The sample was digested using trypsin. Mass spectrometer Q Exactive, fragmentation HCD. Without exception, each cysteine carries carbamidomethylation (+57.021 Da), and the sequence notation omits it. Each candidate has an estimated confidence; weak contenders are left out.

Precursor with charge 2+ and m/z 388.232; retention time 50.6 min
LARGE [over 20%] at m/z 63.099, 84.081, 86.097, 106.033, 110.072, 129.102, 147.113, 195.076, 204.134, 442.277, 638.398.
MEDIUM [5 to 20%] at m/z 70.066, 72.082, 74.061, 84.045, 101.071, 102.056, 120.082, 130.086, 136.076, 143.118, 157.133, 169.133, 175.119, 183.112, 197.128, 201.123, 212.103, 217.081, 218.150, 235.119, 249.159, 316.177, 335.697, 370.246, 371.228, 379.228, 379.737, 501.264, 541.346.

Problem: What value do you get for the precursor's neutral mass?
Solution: 774.449 Da [(m/z − 1.00728) × 2].

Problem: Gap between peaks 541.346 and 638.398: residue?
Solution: The spacing of 97.052 matches proline (P), whose residue mass is 97.053.

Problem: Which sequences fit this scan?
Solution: HPVPGIR, probability 95%

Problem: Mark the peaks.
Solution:
110.072: H immonium
86.097: L/I immonium
638.398: y6
442.277: y4
379.228: p-H2O²⁺
175.119: y1
169.133: int PV-CO
72.082: V immonium
197.128: int PV
70.066: P immonium
235.119: b2
316.177: b3-H2O
541.346: y5

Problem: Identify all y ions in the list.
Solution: y1, y4, y5 and y6.

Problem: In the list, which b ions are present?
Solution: b2.

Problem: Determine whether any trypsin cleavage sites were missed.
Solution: None present.